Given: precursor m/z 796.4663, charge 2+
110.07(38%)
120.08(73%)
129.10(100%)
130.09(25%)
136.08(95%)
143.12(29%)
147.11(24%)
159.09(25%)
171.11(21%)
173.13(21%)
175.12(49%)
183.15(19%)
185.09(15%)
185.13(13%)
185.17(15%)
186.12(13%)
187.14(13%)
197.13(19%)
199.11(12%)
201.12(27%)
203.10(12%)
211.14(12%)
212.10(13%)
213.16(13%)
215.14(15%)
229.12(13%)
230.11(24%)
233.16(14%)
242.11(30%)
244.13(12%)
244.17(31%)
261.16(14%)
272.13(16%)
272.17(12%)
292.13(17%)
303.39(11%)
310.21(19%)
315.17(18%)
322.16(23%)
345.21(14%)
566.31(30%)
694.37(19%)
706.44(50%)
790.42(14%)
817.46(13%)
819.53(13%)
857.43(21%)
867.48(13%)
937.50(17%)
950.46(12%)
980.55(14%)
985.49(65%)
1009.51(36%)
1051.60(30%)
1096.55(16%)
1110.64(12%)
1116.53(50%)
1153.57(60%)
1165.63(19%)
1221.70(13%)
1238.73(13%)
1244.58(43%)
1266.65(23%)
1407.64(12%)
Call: AKDLLALFNSFKPK (0.90)
Formula: C76H122N18O19
Theoretical neutral mass: 1590.9134 Da
Mass error: +2.9 ppm
Backbone bonds with an ion: 6 of 13
From protein: ESF1 homolog (ESF1, Q9H501)
Precursor neutral mass: 1590.918 Da
Order taken from the database: A1-D3, F8-K12
Fragment ions: 120.08: immonium F, 129.10: y1-H2O, 130.09: y1-NH3, 147.11: y1, 244.17: y2, 315.17: b3, 867.48: y7, 980.55: y8, 1051.60: y9

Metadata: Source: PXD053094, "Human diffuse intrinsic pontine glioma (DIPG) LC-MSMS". Derived from Homo sapiens. The sample: material: anti-Flag immunoprecipitate from whole-cell lysate; extract: Flag affinity pull-down, SDS-PAGE gel bands. Protease for the digest: trypsin. Spectra were acquired by HCD fragmentation; the instrument was Q Exactive HF.